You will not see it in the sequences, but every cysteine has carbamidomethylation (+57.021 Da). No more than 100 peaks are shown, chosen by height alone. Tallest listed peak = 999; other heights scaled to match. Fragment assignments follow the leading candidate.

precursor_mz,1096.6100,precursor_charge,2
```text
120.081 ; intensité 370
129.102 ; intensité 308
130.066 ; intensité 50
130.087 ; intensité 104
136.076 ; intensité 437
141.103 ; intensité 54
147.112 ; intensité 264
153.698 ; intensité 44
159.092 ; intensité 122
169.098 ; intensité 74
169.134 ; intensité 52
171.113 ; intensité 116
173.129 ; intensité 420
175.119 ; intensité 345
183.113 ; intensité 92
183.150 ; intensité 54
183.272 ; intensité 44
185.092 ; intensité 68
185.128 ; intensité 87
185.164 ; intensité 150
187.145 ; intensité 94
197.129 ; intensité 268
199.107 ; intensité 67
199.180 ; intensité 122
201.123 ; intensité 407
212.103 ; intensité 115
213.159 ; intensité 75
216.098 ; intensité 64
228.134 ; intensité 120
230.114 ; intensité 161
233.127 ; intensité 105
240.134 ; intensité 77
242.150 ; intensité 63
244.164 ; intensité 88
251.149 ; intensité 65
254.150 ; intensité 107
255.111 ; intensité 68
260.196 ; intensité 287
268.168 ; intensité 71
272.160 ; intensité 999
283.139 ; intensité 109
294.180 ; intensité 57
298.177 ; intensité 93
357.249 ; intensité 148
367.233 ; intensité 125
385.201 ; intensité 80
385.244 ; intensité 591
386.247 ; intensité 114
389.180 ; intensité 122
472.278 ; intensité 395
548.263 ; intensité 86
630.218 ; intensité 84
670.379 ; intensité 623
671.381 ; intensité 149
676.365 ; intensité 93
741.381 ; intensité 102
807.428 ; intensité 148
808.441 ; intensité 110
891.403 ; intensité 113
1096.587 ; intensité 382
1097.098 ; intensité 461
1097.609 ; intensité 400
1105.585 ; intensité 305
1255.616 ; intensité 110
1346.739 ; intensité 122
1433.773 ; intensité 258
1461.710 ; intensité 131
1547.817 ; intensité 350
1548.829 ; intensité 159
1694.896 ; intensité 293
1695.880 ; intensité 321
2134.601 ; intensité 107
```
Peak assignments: 147.11 -> y1+ +K | 260.20 -> y2+ +L | 472.28 -> y4+ +PD | 670.38 -> y6+ +PT | 807.43 -> y7+ +H | 1105.59 -> y10+ +GQL | 1346.74 -> y12+ +LQ | 1433.77 -> y13+ +S | 1547.82 -> y14+ +N | 1694.90 -> y15+ +F | 201.12 -> b2+ +SL | 272.16 -> b3+ +A | 385.24 -> b4+ +L | 129.10 -> y1-H2O+ | 130.09 -> y1-NH3+ | 183.11 -> b2-H2O+ | 254.15 -> b3-H2O+ | 367.23 -> b4-H2O+ | 173.13 -> a2+ | 244.16 -> a3+ | 357.25 -> a4+ | 171.11 -> int. PT-CO | 185.13 -> int. LA | 199.11 -> int. PT | 242.15 -> int. LQ | 251.15 -> int. LH | 120.08 -> Imm-F | 386.25 -> b4+ isotope | 671.38 -> y6+ isotope | 1548.83 -> y14+ isotope
Call: SLALIFNSLQGQLHPTPDLK (fairly confident, 90%)
Formula: C100H162N26O29
Calculated monoisotopic mass: 2191.2001 Da
Precursor mass error: +2.4 ppm
Explained intensity: 57%
Backbone bonds with an ion: 13 of 19
Organism: Homo sapiens

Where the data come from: organism=Homo sapiens. Experimental condition: run type: fraction series; strain: HEK293; material: cells; dose: 250 µg peptide; fraction: 06. Enzymatic digestion was performed using trypsin. Method used for fragmentation: HCD.